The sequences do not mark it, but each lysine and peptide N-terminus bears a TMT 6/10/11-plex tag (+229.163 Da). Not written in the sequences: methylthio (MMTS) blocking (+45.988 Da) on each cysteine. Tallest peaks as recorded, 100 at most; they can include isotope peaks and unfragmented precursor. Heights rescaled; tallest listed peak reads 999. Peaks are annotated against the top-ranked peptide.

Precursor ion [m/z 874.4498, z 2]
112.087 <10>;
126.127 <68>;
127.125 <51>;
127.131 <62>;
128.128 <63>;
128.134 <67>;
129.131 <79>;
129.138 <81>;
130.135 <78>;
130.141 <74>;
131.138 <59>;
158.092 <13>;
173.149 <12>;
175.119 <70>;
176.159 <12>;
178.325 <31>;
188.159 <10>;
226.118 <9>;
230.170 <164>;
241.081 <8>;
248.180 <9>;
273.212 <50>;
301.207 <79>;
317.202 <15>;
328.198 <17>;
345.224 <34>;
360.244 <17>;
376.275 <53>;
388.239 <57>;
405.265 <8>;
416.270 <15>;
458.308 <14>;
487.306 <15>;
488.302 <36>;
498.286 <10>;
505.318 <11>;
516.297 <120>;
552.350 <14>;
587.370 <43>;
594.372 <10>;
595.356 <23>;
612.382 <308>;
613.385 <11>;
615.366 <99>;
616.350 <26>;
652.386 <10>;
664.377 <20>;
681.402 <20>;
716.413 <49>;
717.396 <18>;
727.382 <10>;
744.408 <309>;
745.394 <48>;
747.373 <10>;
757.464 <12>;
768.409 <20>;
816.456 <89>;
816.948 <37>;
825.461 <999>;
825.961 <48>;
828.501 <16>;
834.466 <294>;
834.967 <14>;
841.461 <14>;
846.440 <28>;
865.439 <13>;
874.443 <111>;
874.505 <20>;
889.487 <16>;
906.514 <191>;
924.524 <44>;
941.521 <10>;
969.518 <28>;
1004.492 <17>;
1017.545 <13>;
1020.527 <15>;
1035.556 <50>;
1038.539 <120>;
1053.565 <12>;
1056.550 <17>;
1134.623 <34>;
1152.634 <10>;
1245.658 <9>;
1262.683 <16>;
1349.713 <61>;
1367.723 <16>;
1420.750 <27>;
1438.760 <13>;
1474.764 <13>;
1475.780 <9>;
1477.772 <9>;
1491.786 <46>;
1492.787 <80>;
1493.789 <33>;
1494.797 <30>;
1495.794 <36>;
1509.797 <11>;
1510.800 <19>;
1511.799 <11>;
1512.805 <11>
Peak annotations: precursor-98^2+ 825.461 | b(5) 744.408 | y(6) 612.382 | y(9)-98 906.514 | cleaved tag 230.170 | b(3) 516.297 | b(8)-98 1038.539 | precursor^2+ 874.443 | b(4) 615.366 | tag reporter 129.138 | b(1) 301.207 | tag reporter 129.131 | tag reporter 130.135 | tag reporter 130.141 | y(1) 175.119 | tag reporter 126.127 | tag reporter 128.134 | tag reporter 128.128 | tag reporter 127.131 | y(13)-98 1349.713 | tag reporter 131.138 | b(2) 388.239 | tag reporter 127.125 | y(10)-98 1035.556 | a(1) 273.212 | a(5) 716.413 | precursor-98^2+ isotope 825.961 | a(4) 587.370 | a(3) 488.302 | y(3) 345.224 | y(11)-98 1134.623 | b(7) 969.518 | y(6)-17 595.356 | y(7)-98 681.402 | y(9) 1004.492 | a(2) 360.244 | y(3)-17 328.198 | y(12)-98 1262.683 | y(4) 458.308 | b(6) 841.461 | precursor-18^2+ 865.439 | y(1)-17 158.092 | y(6) isotope 613.385 | b(3)-18 498.286 | a(7) 941.521 | Imm-R-17 112.087 | b(5)-17 727.382 | PQ internal 226.118
Best match: ASQVEPQS[Phospho]PGLGLR
Certainty: very strong
Not ruled out: none found
Modifications: phosphorylation on S8; Theoretical neutral mass: 1746.8869 Da; Protein's organism: Mus musculus; Precursor neutral mass: 1746.885 Da

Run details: Species: Mus musculus. Experimental condition: strain: C57BL/6J; material: quadriceps muscle; extract: TiO2 phosphopeptide enrichment (acetyl-lysine flow-through); sex: female; mixed groups: young, aged, aged + Corylin, pooled reference. The digestion used trypsin. MS used: Orbitrap Fusion Lumos.